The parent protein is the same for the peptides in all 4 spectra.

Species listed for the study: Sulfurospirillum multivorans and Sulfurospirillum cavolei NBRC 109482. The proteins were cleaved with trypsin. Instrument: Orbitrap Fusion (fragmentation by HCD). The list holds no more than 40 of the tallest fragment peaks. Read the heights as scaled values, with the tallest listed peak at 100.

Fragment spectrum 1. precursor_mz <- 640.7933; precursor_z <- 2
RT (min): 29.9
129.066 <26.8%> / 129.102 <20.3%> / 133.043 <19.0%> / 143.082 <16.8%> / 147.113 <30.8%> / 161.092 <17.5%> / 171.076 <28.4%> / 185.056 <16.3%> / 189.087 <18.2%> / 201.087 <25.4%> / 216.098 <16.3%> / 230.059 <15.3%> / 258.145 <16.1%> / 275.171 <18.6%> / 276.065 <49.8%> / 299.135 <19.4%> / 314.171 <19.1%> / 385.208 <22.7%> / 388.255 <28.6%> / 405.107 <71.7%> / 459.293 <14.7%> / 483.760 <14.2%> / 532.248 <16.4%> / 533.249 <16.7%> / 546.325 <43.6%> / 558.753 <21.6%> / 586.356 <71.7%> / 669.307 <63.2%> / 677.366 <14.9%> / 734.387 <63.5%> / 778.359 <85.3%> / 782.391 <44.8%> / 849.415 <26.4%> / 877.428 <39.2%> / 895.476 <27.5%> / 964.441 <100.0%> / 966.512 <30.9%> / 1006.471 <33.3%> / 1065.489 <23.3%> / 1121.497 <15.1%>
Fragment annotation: y1 +K (147.11), y2 +Q (275.17), y3 +L (388.26), y4 +A (459.29), y5 +S (546.33), y6 +M (677.37), y7 +G (734.39), y8 +D (849.42), y9 +N(+0.98) (964.44), y10 +T (1065.49), y10 2+ (533.25), b2 +GA (129.07), b3 +S (216.10), y1-H2O (129.10), y2-NH3 (258.15), b4-H2O (299.14)
Interpretation: GASTN(+0.98)DGMSALQK
Reliability: confident, 99%
Other contenders: n/a

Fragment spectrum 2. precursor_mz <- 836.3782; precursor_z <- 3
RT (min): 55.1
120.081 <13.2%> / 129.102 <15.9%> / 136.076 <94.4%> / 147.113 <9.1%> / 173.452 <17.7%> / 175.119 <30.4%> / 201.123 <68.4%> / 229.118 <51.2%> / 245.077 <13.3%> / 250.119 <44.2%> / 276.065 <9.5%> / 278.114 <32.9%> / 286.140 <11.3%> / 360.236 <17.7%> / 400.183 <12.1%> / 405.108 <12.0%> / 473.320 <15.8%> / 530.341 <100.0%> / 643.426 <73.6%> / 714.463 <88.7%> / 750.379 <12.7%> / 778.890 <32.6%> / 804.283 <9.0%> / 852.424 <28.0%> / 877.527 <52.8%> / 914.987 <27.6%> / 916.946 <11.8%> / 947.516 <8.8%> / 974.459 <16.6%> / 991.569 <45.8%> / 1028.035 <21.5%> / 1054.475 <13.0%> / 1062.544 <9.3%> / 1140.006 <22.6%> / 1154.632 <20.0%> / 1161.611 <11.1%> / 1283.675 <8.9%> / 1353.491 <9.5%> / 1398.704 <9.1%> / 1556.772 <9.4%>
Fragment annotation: y1 +R (175.12), y2 +K(+57.02) (360.24), y3 +L (473.32), y4 +G (530.34), y5 +L (643.43), y6 +A (714.46), y7 +Y (877.53), y8 +N (991.57), y9 +Y (1154.63), y10 +E (1283.68), y11 +D (1398.70), y12 2+ +T (750.38), y13 +G (1556.77), y13 2+ (778.89), y14 2+ +F (852.42), y15 2+ +E (916.95), y16 2+ +D (974.46), y17 2+ +C(+57.02) (1054.48), y19 2+ +GN (1140.01), b2 +VE (229.12), b3 +G (286.14), b4 +N (400.18), b7 +C(+57.02)DE (804.28), b12 (1353.49), a2 (201.12), int(DE) (245.08), int(YN-CO) (250.12), int(C(+57.02)D) (276.07), int(YN) (278.11), int(C(+57.02)DE) (405.11), Imm-F (120.08), Imm-Y (136.08)
Interpretation: VEGNC(+57.02)DEFGTDEYNYALGLK(+57.02)R
Reliability: probable, 90%
Other contenders: n/a

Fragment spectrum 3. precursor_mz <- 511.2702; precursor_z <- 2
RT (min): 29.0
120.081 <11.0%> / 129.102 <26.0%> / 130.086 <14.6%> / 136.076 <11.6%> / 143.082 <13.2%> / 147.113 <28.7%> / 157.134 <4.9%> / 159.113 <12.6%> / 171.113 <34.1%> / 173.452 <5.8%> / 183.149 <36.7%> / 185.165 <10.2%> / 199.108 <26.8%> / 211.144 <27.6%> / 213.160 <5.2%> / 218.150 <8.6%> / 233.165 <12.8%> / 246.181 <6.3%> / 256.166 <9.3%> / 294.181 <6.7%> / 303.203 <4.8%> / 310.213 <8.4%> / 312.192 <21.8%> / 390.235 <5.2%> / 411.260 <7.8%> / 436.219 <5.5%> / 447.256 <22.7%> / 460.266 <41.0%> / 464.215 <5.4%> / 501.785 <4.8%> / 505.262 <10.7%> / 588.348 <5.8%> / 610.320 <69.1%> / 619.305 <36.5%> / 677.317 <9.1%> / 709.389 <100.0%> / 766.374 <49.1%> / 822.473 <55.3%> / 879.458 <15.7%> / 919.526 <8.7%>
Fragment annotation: y1 +K (147.11), y2 +A (218.15), y5 +SAE (505.26), y6 +N (619.31), y7 +F (766.37), y8 +L (879.46), b2 +AA (143.08), b3 +L (256.17), y1-H2O (129.10), y1-NH3 (130.09), Imm-F (120.08)
Interpretation: AALFNSAEAK
Reliability: confident, 99%
Other contenders: n/a

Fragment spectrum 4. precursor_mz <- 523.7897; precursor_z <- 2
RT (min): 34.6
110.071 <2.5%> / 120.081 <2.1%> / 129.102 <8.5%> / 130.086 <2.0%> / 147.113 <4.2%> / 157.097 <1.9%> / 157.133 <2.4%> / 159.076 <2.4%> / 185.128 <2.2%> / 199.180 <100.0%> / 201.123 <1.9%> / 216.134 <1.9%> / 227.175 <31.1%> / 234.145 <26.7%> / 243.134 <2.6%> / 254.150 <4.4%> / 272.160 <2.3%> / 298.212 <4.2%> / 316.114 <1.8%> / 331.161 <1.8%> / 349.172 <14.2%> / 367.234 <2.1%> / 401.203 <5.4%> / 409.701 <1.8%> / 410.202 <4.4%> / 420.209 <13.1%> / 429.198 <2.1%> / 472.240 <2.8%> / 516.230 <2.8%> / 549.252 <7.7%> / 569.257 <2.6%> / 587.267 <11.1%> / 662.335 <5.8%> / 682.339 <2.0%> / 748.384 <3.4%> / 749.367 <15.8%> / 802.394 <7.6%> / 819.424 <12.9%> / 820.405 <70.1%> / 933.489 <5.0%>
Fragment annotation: y1 +K (147.11), y2 +S (234.15), y3 +N(+0.98) (349.17), y4 +A (420.21), y5 +E (549.25), y6 +L (662.34), y7 +S (749.37), y8 +A (820.41), y9 +I (933.49), b2 +LI (227.18), b3 +A (298.21), y1-H2O (129.10), y1-NH3 (130.09), y2-H2O (216.13), y3-H2O (331.16), y8-H2O (802.39), b4-H2O (367.23), a2 (199.18), int(IA-CO) (157.13), int(AS) (159.08), int(IA) (185.13), int(SL) (201.12), int(LE) (243.13), int(IAS-H2O) (254.15), int(IAS) (272.16), int(EAN(+0.98)) (316.11), int(ASLE) (401.20), int(LEAN(+0.98)) (429.20)
Interpretation: LIASLEAN(+0.98)SK
Reliability: confident, 99%
Other contenders: n/a

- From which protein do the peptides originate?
  Peptidoglycan-associated lipoprotein (pal, A0AA86ALS5, Sulfurospirillum multivorans).

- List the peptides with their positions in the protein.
  GASTNDGMSALQK (37-49), LIASLEANSK (50-59), AALFNSAEAK (82-91), VEGNCDEFGTDEYNYALGLKR (97-117).

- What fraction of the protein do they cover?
  54 of 167 residues covered (32%).